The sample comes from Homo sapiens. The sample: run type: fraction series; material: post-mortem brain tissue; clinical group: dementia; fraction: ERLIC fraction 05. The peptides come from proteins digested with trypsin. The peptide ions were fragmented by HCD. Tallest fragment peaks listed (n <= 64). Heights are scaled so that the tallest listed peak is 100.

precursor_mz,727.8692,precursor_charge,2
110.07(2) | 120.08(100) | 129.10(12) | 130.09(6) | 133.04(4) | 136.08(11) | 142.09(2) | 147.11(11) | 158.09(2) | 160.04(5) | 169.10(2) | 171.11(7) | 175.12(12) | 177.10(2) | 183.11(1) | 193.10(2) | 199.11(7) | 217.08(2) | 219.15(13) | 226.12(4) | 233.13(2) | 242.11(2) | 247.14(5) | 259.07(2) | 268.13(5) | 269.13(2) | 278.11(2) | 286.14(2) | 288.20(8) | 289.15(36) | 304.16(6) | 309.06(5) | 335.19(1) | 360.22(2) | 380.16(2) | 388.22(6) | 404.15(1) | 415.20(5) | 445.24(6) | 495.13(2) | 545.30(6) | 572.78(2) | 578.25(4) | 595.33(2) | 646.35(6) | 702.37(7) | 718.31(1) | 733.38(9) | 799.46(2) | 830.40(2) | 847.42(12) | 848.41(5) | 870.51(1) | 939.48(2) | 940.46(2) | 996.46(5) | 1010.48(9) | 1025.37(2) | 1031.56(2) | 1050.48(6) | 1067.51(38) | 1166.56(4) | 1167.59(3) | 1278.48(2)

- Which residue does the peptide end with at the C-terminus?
  R, that is, arginine.

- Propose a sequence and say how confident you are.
  (ac)-VFVGYNSTGAELR
Confidence in the match: 0.99
Also possible: none

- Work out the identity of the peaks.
  120.08 imm. F
136.08 imm. Y
142.09 b1
158.09 y1-NH3
175.12 y1
219.15 int. FV-CO
247.14 int. FV
278.11 int. YN
288.20 y2
289.15 b2
304.16 int. FVG
360.22 a3
388.22 b3
445.24 b4
545.30 y5
646.35 y6
733.38 y7
830.40 y8-NH3
847.42 y8
1010.48 y9
1050.48 y10-NH3
1067.51 y10
1166.56 y11